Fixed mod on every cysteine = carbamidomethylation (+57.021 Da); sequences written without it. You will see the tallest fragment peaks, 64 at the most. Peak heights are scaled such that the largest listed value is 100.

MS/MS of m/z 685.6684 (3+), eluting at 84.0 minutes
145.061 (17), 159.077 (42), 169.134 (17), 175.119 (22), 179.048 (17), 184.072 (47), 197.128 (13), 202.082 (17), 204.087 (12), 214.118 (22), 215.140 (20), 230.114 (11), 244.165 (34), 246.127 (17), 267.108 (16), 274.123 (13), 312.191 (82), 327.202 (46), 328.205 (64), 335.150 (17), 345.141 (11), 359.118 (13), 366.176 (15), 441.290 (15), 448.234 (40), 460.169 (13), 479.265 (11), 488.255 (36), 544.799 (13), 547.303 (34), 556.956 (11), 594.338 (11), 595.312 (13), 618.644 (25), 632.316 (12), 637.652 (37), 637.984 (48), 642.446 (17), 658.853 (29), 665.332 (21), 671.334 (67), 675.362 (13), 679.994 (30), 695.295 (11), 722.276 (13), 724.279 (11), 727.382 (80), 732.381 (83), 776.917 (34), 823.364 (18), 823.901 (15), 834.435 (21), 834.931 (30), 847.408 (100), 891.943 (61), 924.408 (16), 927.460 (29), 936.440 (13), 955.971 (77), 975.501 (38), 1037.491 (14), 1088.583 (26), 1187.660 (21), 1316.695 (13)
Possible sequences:
- [+43.0058]-TGADDVHEVLKDGQVLCR [very likely]
Modified residues: carbamylation on the N-terminus
Chemical formula: C84H139N27O31S
Calculated monoisotopic mass: 2053.9851 Da
Matched intensity: 62%
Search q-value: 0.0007
Precursor neutral mass: 2053.983 Da
Identified fragments: y1 (175.119), y2 (335.150), y3 (448.234), y4 (547.303), y5 (675.362), y6 (732.381), y7 (847.408), y8 (975.501), y8^2+ (488.255), y9 (1088.583), y9^2+ (544.799), y10 (1187.660), y10^2+ (594.338), y11 (1316.695), y11^2+ (658.853), y12^2+ (727.382), y13^2+ (776.917), y14^2+ (834.435), y15^2+ (891.943), y16^2+ (927.460), y16^3+ (618.644), y17^2+ (955.971), y17^3+ (637.652), b1 (145.061), b2 (202.082), b2-H2O (184.072), precursor-NH3^3+ (679.994), int LC-CO (246.127), int HE (267.108), int LC (274.123), int GADD (359.118), int VHE (366.176), y17^3+ M+1 (637.984), y14^2+ M+1 (834.931)

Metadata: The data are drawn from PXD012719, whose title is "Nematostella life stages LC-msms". The sample was sourced from Nematostella vectensis. Protease used: trypsin. Precursors were fragmented using HCD; instrument: Q Exactive.